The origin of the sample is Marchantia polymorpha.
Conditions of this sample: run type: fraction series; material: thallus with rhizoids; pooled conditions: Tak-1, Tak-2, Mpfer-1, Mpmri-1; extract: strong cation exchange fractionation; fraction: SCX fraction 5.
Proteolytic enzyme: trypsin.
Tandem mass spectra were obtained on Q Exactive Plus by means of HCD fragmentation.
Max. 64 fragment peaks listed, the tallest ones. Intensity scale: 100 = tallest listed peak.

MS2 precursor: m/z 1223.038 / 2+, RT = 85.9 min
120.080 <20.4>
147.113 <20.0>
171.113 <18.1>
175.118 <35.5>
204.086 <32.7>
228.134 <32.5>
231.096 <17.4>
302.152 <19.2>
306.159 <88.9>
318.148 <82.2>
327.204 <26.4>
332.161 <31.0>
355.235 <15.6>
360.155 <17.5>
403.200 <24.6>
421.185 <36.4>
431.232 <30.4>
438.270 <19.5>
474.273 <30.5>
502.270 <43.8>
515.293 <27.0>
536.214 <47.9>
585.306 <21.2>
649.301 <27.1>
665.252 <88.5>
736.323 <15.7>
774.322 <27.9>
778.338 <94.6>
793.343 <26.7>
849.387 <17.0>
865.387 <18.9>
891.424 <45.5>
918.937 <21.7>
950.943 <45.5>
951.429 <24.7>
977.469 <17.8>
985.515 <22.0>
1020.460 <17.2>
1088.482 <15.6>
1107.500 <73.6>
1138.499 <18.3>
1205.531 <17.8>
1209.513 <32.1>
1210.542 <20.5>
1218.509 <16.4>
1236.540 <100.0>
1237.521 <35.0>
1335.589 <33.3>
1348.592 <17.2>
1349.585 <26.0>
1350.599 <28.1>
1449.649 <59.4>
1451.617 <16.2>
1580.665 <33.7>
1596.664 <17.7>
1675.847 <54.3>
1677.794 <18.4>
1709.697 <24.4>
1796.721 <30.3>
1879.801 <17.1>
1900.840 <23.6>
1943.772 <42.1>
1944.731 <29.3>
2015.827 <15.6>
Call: VAM(+15.99)LAM(+15.99)SEMNVESEIIEDDMR
Assignment confidence: favoured, 65%
Close rivals: VAM(+15.99)LAMSEM(+15.99)NVESEIIEDDMR - outside chance, 30%
Protein match: glutathione transferase (AXG93_2646s1110, A0A176W4T0)
Residues: 16-36
Peak assignments (best match): 175.118 = y1 | 306.159 = y2 | 421.185 = y3 | 536.214 = y4 | 665.252 = y5 | 778.338 = y6 | 891.424 = y7 | 1020.460 = y8 | 1107.500 = y9 | 1236.540 = y10 | 1335.589 = y11 | 1449.649 = y12 | 1580.665 = y13 | 1943.772 = y16 | 171.113 = b2 | 318.148 = b3 | 431.232 = b4 | 502.270 = b5 | 649.301 = b6 | 736.323 = b7 | 865.387 = b8 | 1209.513 = b11 | 1218.509 = y10-18 | 1879.801 = y16-64 | 438.270 = b5-64 | 585.306 = b6-64 | 474.273 = a5 | 332.161 = int(AM(+15.99)L) | 403.200 = int(AM(+15.99)LA)